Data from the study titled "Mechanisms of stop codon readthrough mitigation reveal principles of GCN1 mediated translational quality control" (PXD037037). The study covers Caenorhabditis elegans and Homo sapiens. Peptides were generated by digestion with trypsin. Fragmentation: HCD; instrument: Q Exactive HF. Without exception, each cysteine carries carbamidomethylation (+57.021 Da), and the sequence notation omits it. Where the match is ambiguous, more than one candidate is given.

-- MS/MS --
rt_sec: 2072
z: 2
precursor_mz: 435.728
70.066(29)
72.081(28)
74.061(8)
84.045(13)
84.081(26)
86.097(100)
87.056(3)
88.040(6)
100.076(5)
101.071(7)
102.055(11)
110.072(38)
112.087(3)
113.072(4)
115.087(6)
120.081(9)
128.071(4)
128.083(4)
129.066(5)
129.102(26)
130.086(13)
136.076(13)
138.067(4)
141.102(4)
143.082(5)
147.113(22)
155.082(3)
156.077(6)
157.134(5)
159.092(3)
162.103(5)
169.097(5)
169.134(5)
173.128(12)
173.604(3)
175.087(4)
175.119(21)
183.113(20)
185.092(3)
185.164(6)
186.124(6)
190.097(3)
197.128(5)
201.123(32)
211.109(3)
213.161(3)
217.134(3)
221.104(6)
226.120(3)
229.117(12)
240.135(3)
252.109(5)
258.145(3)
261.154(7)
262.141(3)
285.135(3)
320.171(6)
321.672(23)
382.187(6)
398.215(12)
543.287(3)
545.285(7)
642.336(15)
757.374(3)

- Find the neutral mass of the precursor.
  869.441 Da, found by subtracting 1.00728 from the m/z and multiplying the difference by 2.

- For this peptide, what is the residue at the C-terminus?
  K = lysine.

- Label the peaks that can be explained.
  147.113 y1+ +K, 261.154 y2+ +N, 398.215 y3+ +H, 545.285 y4+ +F, 642.336 y5+ +P, 321.672 y5++, 229.117 b2+ +ID, 129.102 y1-H2O+, 130.086 y1-NH3+, 211.109 b2-H2O+, 201.123 a2+, 252.109 int(HN), 285.135 int(FH), 382.187 int(PFH), 70.066 P immonium, 84.081 K-NH3 immonium, 86.097 L/I immonium, 87.056 N immonium, 88.040 D immonium, 110.072 H immonium, 120.081 F immonium

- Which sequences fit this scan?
    IDPFHNK 99%